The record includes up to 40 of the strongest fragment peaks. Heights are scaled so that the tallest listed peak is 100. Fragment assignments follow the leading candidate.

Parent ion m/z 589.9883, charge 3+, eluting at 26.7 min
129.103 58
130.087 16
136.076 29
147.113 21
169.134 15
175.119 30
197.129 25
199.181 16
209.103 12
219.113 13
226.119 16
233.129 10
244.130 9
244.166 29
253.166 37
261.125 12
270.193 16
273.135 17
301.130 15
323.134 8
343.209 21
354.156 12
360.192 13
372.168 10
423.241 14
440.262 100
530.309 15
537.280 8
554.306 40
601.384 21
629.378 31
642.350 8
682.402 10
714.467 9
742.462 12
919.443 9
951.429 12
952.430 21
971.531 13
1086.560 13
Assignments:
mz,ion
175.119,y1 +R
343.209,y3 +PA
440.262,y4 +P
554.306,y5 +N
682.402,y6 +K
270.193,b2 +IR
530.309,b4 +PY
629.378,b5 +V
742.462,b6 +I
971.531,b8 +ND
1086.560,b9 +D
537.280,y5-17
253.166,b2-17
601.384,a5
714.467,a6
233.129,internal-PY-28
244.130,internal-DK
261.125,internal-PY
360.192,internal-PYV
136.076,imm. Y
Proposed sequence: IRPYVINDDKNPPAR 0.99
Modified residues: none
Mass error: +0.2 ppm
Share of listed intensity explained: 56%
Cleavages seen: 10 of 14
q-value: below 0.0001
Source protein: Succinate dehydrogenase iron-sulfur subunit (sdhB, B4ESQ8)
Species: Proteus mirabilis
Precursor neutral mass: 1766.943 Da
Residues the ladder does not order: I1-R2, P3-Y4, N7-D8, P13-A14

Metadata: The study covers Candida albicans and Proteus mirabilis HI4320. The digest was prepared with trypsin. Instrument used: Q Exactive HF.